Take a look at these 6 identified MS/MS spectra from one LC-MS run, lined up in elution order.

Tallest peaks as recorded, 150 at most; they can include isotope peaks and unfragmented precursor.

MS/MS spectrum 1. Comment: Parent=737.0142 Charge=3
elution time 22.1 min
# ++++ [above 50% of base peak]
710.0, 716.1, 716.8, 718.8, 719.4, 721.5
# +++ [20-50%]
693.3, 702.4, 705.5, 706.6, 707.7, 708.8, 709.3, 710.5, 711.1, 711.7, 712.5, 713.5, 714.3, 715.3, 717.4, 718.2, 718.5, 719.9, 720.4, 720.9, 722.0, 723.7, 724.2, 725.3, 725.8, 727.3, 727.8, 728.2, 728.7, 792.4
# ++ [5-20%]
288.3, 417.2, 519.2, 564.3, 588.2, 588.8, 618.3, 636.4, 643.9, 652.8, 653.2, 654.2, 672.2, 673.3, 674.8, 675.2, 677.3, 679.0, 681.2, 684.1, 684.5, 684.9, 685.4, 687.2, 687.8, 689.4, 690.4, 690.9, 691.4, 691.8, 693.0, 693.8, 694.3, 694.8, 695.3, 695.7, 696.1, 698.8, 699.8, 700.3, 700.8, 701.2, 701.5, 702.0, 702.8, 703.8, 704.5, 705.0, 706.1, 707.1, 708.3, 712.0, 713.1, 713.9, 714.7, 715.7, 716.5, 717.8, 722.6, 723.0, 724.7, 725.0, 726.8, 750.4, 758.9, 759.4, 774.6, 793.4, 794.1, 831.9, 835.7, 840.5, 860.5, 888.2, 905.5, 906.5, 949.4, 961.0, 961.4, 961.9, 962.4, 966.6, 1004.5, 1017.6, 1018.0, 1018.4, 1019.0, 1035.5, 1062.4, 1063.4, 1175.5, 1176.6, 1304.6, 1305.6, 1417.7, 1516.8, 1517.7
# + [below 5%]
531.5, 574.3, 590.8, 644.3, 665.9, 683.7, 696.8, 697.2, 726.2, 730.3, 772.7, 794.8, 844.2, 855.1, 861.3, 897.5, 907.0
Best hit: VDM[Oxidation]VDDEELLELVEM[Oxidation]EIR
Estimated confidence: 90%
Monoisotopic mass: 2208.0178 Da | Precursor mass error: +1.4 ppm | Share of listed intensity explained: 15% | Bond coverage: 11 of 17 | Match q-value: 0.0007
Identified fragments:
* 288.3 = y2
* 417.2 = y3
* 564.3 = y4
* 693.3 = y5
* 792.4 = y6
* 905.5 = y7
* 574.3 = y9++
* 691.4 = b6
* 949.4 = b8
* 1062.4 = b9
* 1175.5 = b10
* 588.2 = b10++
* 1304.6 = b11
* 652.8 = b11++
* 1417.7 = b12
* 709.3 = b12++
* 1516.8 = b13
* 758.9 = b13++
* 961.4 = b16++
* 1018.0 = b17++
* 673.3 = b6-H2O
* 793.4 = y6 13C
* 906.5 = y7 13C
* 1063.4 = b9 13C
* 1176.6 = b10 13C
* 1305.6 = b11 13C
* 1517.7 = b13 13C

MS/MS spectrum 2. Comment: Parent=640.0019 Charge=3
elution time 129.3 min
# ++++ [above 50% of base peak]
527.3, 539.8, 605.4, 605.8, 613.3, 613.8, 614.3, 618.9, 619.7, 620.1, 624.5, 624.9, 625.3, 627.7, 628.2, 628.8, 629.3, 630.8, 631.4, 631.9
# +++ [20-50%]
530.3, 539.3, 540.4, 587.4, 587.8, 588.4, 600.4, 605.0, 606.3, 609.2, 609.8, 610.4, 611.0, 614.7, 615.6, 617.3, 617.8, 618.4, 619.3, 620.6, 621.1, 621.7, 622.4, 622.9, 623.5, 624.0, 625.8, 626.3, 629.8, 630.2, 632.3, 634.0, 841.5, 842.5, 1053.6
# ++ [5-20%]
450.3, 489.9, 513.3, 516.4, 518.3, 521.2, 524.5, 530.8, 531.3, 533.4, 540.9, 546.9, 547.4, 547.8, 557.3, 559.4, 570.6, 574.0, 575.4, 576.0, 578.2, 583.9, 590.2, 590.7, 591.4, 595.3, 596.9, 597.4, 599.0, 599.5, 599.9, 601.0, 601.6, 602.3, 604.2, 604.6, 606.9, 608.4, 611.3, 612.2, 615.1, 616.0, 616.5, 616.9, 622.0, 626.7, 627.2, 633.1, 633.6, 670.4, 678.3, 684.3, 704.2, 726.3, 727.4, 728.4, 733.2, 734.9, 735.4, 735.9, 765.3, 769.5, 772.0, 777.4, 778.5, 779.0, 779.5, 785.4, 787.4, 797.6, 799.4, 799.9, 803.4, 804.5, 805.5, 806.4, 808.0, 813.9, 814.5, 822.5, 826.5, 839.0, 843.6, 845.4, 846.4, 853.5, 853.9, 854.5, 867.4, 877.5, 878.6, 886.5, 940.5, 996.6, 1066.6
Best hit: LIVHSGGAAATVDYISESK
Estimated confidence: 90%
Monoisotopic mass: 1916.9844 Da | Precursor mass error: -0.3 ppm | Share of listed intensity explained: 7% | Bond coverage: 8 of 18 | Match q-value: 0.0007
Identified fragments:
* 450.3 = y4
* 726.3 = y6
* 841.5 = y7
* 940.5 = y8
* 628.2 = y12++
* 735.4 = b8
* 806.4 = b9
* 877.5 = b10
* 489.9 = b11++
* 634.0 = parent-H2O+++
* 842.5 = y7 13C

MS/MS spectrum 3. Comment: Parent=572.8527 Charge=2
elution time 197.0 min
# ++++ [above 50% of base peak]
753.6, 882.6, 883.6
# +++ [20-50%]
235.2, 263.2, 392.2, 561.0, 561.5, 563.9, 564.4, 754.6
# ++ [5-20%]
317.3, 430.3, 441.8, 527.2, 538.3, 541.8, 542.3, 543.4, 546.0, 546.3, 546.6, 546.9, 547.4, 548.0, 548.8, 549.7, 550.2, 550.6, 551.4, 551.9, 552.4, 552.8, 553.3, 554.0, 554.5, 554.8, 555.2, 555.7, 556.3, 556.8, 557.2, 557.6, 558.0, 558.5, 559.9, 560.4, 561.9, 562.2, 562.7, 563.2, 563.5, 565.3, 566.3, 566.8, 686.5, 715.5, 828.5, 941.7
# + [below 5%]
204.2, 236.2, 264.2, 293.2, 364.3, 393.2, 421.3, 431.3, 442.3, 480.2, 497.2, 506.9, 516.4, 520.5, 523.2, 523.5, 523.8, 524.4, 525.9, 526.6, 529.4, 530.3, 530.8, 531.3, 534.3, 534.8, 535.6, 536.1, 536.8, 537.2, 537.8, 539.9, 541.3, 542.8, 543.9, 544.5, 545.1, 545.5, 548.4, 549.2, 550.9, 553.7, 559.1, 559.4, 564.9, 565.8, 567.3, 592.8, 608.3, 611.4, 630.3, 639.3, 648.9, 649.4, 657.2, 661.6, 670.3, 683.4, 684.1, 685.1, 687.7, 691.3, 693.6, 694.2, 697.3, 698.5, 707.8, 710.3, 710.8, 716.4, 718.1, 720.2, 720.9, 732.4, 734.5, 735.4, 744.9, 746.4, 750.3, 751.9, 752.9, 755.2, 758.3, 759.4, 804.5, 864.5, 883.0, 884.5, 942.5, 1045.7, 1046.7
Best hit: VYEPLLLLGK
Estimated confidence: 99%
Monoisotopic mass: 1143.6903 Da | Precursor mass error: +0.4 ppm | Share of listed intensity explained: 36% | Bond coverage: 7 of 9 | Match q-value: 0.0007
Identified fragments:
* 204.2 = y2
* 317.3 = y3
* 430.3 = y4
* 543.4 = y5
* 753.6 = y7
* 882.6 = y8
* 1045.7 = y9
* 263.2 = b2
* 392.2 = b3
* 715.5 = b6
* 828.5 = b7
* 941.7 = b8
* 235.2 = a2
* 563.9 = parent-H2O++
* 393.2 = b3 13C
* 431.3 = y4 13C
* 716.4 = b6 13C
* 754.6 = y7 13C
* 942.5 = b8 13C
* 1046.7 = y9 13C

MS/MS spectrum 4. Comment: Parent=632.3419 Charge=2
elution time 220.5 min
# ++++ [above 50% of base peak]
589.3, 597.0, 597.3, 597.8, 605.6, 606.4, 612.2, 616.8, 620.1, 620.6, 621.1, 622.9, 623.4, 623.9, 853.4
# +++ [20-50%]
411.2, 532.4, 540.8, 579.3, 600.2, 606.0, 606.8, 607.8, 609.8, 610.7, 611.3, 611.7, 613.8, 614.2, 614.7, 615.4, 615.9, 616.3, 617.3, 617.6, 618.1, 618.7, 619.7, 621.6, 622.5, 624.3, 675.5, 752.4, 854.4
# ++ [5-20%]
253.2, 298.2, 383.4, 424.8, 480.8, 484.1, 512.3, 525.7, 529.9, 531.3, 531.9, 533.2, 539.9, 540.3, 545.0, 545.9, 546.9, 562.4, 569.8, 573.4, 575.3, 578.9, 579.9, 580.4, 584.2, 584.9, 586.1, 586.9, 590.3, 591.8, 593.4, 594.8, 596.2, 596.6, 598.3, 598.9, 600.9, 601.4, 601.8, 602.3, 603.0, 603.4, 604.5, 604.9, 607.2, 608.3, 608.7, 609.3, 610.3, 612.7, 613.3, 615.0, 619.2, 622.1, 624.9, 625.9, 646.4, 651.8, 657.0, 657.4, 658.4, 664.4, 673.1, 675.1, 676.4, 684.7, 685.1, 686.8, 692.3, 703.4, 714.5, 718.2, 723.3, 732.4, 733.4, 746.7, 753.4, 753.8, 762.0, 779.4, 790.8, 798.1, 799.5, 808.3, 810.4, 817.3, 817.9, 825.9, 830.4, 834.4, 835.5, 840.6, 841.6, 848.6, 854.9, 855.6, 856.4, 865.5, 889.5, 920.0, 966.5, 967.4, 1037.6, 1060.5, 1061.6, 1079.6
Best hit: LALITYGPC[Carbamidomethyl]AGK
Estimated confidence: 99%
Monoisotopic mass: 1262.6693 Da | Precursor mass error: -0.0 ppm | Share of listed intensity explained: 19% | Bond coverage: 7 of 11 | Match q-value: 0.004
Identified fragments:
* 532.4 = y5
* 589.3 = y6
* 752.4 = y7
* 853.4 = y8
* 966.5 = y9
* 1079.6 = y10
* 298.2 = b3
* 411.2 = b4
* 512.3 = b5
* 675.5 = b6
* 732.4 = b7
* 1060.5 = b10
* 657.4 = b6-H2O
* 714.5 = b7-H2O
* 383.4 = a4
* 623.4 = parent-H2O++
* 533.2 = y5 13C
* 590.3 = y6 13C
* 676.4 = b6 13C
* 753.4 = y7 13C
* 854.4 = y8 13C
* 967.4 = y9 13C

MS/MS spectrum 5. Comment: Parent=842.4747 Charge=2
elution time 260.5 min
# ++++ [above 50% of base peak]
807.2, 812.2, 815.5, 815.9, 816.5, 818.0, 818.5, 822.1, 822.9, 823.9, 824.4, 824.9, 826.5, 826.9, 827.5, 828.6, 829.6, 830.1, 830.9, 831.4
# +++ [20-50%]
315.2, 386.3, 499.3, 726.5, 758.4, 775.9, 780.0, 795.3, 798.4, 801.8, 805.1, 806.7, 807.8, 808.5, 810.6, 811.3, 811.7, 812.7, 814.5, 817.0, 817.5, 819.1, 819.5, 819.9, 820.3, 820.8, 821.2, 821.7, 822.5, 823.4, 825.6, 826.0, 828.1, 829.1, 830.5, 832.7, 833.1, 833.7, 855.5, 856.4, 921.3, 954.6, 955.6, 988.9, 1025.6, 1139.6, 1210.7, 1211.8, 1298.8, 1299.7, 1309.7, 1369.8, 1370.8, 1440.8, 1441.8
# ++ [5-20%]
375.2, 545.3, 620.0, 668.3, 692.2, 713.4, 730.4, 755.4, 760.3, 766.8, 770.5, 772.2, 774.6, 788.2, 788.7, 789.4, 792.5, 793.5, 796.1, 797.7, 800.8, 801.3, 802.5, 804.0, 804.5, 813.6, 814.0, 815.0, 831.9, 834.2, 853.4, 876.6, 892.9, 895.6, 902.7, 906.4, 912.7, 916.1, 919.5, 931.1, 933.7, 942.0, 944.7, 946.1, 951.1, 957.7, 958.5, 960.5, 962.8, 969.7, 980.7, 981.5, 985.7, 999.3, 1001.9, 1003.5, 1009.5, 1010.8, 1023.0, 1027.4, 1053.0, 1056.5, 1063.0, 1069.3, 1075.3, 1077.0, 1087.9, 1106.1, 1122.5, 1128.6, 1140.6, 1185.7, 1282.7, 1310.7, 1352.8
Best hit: NFIVANAVENILAAPK
Estimated confidence: 99%
Monoisotopic mass: 1682.9356 Da | Precursor mass error: -0.4 ppm | Share of listed intensity explained: 20% | Bond coverage: 11 of 15 | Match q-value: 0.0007
Identified fragments:
* 315.2 = y3
* 386.3 = y4
* 499.3 = y5
* 726.5 = y7
* 855.5 = y8
* 954.6 = y9
* 1025.6 = y10
* 1139.6 = y11
* 1210.7 = y12
* 1309.7 = y13
* 375.2 = b3
* 545.3 = b5
* 730.4 = b7
* 829.6 = b8
* 1185.7 = b11
* 1298.8 = b12
* 1369.8 = b13
* 1440.8 = b14
* 713.4 = b7-NH3
* 1352.8 = b13-NH3
* 833.7 = parent-H2O++
* 955.6 = y9 13C
* 1140.6 = y11 13C
* 1211.8 = y12 13C
* 1299.7 = b12 13C
* 1310.7 = y13 13C
* 1370.8 = b13 13C
* 1441.8 = b14 13C

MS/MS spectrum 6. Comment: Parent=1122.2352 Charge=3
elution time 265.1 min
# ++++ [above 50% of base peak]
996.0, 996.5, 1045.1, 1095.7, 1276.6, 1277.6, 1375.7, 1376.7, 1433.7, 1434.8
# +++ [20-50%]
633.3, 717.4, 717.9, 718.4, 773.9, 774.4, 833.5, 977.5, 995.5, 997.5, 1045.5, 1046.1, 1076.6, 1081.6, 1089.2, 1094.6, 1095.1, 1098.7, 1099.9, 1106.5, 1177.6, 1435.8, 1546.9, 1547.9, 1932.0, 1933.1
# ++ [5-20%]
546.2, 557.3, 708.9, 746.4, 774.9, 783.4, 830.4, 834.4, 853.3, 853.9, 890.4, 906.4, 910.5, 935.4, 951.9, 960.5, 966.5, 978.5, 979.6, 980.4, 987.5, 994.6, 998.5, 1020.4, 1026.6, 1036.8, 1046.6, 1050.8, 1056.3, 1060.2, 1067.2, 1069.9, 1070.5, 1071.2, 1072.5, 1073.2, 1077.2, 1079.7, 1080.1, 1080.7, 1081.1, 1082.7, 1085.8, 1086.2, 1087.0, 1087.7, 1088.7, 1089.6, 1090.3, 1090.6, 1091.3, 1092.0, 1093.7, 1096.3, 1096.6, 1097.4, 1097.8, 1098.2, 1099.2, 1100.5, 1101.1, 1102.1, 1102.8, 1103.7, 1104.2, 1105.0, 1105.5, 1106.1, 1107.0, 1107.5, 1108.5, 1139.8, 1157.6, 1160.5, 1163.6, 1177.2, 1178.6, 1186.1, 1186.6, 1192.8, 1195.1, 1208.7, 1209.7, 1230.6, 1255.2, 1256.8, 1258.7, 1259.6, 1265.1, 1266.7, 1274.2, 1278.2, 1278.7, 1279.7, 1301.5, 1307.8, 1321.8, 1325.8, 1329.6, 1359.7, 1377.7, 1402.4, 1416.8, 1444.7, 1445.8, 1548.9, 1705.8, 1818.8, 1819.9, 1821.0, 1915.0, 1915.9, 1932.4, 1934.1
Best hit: LANYSDELAEAVVSNEILPQLVYSLSEQNR
Estimated confidence: 99%
Monoisotopic mass: 3363.6834 Da | Precursor mass error: +0.1 ppm | Share of listed intensity explained: 49% | Bond coverage: 17 of 29 | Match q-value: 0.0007
Identified fragments:
* 546.2 = y4
* 633.3 = y5
* 746.4 = y6
* 833.5 = y7
* 996.5 = y8
* 1095.7 = y9
* 1208.7 = y10
* 1433.7 = y12
* 717.4 = y12++
* 1546.9 = y13
* 773.9 = y13++
* 830.4 = y14++
* 951.9 = y16++
* 996.0 = y17++
* 1045.1 = y18++
* 1094.6 = y19++
* 1195.1 = y21++
* 1230.6 = y22++
* 906.4 = b8
* 977.5 = b9
* 1106.5 = b10
* 1177.6 = b11
* 1276.6 = b12
* 1375.7 = b13
* 1705.8 = b16
* 853.3 = b16++
* 1818.8 = b17
* 1932.0 = b18
* 966.5 = b18++
* 1266.7 = b23++
* 1416.8 = y12-NH3
* 960.5 = b9-NH3
* 1160.5 = b11-NH3
* 1258.7 = b12-H2O
* 1444.7 = b14-H2O
* 1915.0 = b18-NH3
* 834.4 = y7 13C
* 997.5 = y8 13C
* 1178.6 = b11 13C
* 1209.7 = y10 13C
* 1277.6 = b12 13C
* 1376.7 = b13 13C
* 1434.8 = y12 13C
* 1445.8 = b14-H2O 13C
* 1547.9 = y13 13C
* 1819.9 = b17 13C
* 1915.9 = b18-NH3 13C

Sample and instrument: Experimental condition: organism: marine plankton community; material: particulate biomass on filter; setting: 500 m depth; station: 5. Proteolytic enzyme: trypsin. Measured on Orbitrap Fusion. Fragment tolerance: 0.5 m/z.